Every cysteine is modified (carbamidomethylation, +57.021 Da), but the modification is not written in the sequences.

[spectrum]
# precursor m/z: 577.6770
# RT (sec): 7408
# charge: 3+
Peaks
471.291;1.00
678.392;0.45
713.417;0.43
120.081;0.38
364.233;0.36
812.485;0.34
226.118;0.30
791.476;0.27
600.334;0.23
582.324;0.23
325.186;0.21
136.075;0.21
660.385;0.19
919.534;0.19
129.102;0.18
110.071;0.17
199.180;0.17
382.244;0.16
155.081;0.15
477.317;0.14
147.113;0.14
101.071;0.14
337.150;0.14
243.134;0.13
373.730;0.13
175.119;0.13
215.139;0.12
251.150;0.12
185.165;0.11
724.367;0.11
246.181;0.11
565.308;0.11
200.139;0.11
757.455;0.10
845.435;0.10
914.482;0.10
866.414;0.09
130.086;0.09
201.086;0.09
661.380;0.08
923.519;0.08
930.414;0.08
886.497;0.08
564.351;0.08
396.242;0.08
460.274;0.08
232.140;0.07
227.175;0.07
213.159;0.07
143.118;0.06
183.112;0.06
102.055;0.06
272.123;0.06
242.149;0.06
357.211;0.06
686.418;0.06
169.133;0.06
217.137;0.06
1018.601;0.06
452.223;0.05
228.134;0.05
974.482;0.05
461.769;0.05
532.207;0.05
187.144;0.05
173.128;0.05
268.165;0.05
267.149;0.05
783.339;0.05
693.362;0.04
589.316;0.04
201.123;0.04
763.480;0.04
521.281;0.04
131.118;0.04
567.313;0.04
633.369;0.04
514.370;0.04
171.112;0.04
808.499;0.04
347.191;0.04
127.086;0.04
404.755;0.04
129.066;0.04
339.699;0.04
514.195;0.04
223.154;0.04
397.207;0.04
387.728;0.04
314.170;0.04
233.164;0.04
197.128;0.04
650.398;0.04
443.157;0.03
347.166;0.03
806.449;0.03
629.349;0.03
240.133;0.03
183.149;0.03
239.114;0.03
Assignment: IIHISNLQVIEPQVK
Estimated probability: 99%
Competing matches: none
Formula: C79H135N21O22
Monoisotopic mass: 1730.0091 Da
Precursor error: +0.1 ppm
Cleavages seen: 12 of 14
Measured neutral mass: 1730.009 Da
Order not shown by the fragments: P12-Q13
Identified fragments:
  101.071 Imm-Q
  102.055 Imm-E
  110.071 Imm-H
  129.102 y1-18
  130.086 y1-17
  147.113 y1
  173.128 internal IS-28
  183.112 internal IS-18
  185.165 internal VI-28
  199.180 a2
  200.139 internal NL-28
  201.123 internal IS
  213.159 internal VI
  215.139 internal IE-28
  223.154 internal IH-28
  226.118 internal PQ
  227.175 b2
  228.134 internal NL
  242.149 internal LQ
  243.134 internal IE
  246.181 y2
  251.150 internal IH
  325.186 internal PQV
  339.699 b6^2
  357.211 y6^2
  364.233 b3
  387.728 b7-17^2
  396.242 b7^2
  452.223 internal HISN
  460.274 b8^2
  461.769 y8-18^2
  471.291 y4
  477.317 b4
  564.351 b5
  582.324 y5-18
  600.334 y5
  650.398 a6
  660.385 b6-18
  678.392 b6
  713.417 y6
  763.480 a7
  791.476 b7
  812.485 y7
  919.534 b8
  923.519 y8-17
  1018.601 b9

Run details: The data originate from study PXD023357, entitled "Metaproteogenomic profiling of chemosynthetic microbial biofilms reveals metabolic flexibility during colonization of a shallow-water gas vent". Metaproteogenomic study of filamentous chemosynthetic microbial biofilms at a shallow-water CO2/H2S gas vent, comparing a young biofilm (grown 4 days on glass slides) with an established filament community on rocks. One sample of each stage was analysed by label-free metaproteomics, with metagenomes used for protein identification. Sample conditions: organism: microbial mat metagenome (Epsilon- and Gammaproteobacteria); material: filamentous microbial biofilm; setting: shallow-water marine gas vent, about 3 m depth; extract: total protein, Laemmli buffer and urea, in-gel trypsin digest; method: label-free nanoLC-MS/MS, C18, Q Exactive HF, data-dependent acquisition. The peptides come from proteins digested with trypsin.